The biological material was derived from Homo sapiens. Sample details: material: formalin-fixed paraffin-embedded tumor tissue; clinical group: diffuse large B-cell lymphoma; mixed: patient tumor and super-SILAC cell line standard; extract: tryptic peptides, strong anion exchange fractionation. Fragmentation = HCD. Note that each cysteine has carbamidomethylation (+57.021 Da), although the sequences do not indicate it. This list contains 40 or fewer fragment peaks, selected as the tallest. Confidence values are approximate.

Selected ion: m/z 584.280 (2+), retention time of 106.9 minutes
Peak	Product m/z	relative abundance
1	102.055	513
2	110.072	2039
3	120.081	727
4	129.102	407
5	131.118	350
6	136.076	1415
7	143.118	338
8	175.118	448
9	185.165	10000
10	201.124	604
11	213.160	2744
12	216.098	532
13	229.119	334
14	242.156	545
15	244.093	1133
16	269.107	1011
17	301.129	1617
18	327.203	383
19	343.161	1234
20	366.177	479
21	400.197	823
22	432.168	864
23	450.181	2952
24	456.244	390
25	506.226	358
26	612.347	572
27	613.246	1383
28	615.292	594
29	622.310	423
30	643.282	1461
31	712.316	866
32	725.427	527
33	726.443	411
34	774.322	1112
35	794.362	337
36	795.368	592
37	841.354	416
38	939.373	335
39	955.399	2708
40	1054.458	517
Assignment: LVNEVYHMY (99%)
Monoisotopic mass: 1166.5430 Da
Protein match: Mismatch repair endonuclease PMS2 (PMS2, P54278)
Organism: Homo sapiens
Stretches of unproven order: H7-Y9
Peaks accounted for: 185.165 is a2+ | 450.181 is y3+ | 213.160 is b2+ | 955.399 is y7+ | 110.072 is immonium H | 301.129 is internal YH | 136.076 is immonium Y | 613.246 is y4+ | 343.161 is internal VNE | 244.093 is internal NE | 269.107 is internal HM | 712.316 is y5+ | 432.168 is y3-H2O+ | 400.197 is internal VYH | 201.124 is internal EV-CO | 216.098 is internal NE-CO | 1054.458 is y8+ | 102.055 is immonium E | 841.354 is y6+ | 456.244 is b4+ | 327.203 is b3+ | 506.226 is internal NEVY | 229.119 is internal EV